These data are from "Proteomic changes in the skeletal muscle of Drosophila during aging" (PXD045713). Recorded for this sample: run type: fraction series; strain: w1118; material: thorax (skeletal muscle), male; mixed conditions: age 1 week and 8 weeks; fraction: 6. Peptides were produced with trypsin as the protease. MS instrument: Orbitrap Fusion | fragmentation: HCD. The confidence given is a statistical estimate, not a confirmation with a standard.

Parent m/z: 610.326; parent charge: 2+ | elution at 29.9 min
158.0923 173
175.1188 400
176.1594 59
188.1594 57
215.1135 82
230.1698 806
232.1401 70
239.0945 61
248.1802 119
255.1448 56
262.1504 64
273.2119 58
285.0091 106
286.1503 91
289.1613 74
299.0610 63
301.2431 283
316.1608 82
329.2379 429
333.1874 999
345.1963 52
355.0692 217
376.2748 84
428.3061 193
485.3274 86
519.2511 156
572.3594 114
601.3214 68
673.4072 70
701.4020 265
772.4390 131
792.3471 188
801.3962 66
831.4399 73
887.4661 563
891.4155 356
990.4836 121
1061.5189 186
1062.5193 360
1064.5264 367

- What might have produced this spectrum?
  [TMT6plex]-VVGSEADTGR (confidence 0.99)

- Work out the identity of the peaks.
  158.0923 y1-NH3; 175.1188 y1; 215.1135 y2-NH3; 230.1698 intact tag; 232.1401 y2; 301.2431 a1; 316.1608 y3-NH3; 329.2379 b1; 333.1874 y3; 428.3061 b2; 485.3274 b3; 519.2511 y5; 572.3594 b4; 601.3214 precursor-H2O++; 673.4072 a5; 701.4020 b5; 772.4390 b6; 792.3471 y8; 887.4661 b7; 891.4155 y9

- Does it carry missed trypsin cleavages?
  No site was missed.

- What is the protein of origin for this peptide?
  Z band alternatively spliced PDZ-motif protein 66, isoform E (Zasp66, Q8IQB4), residues 276 to 285; the same sequence is also encoded elsewhere (other genes: 1).

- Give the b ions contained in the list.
  b1, b2, b3, b4, b5, b6 and b7.

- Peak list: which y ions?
  y1, y2, y3, y5, y8 and y9.